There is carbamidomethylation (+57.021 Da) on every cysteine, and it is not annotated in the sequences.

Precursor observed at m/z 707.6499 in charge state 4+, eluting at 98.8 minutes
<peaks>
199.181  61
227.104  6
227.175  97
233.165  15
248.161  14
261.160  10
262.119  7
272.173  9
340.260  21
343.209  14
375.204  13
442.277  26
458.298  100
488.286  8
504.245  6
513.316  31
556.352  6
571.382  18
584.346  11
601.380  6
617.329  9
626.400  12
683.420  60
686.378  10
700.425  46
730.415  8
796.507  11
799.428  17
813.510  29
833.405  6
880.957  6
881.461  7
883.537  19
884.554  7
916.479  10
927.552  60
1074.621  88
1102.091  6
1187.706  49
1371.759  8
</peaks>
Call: DKEVFDVSKLPIPEYALSLGLAVAPR, firm
Modifications: none | Calculated monoisotopic mass: 2826.5531 Da | Precursor error: +6.1 ppm | Intensity explained: 27% | Backbone bonds with an ion: 13 of 25 | Taxon: Homo sapiens | Neutral mass: 2826.570 Da
Peak labels: y2 272.173; y3 343.209; y4 442.277; y5 513.316; y6 626.400; y7 683.420; y8 796.507; y9 883.537; b7 833.405; b12 1371.759; b12++ 686.378; b14++ 799.428; b15++ 880.957; b16++ 916.479; b2-NH3 227.104; b15++ iso1 881.461

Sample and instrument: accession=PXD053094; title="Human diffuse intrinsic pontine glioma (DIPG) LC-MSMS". Sample source (organism): Homo sapiens. Digestion protease: trypsin. The instrument was Q Exactive HF, and the fragmentation method was HCD.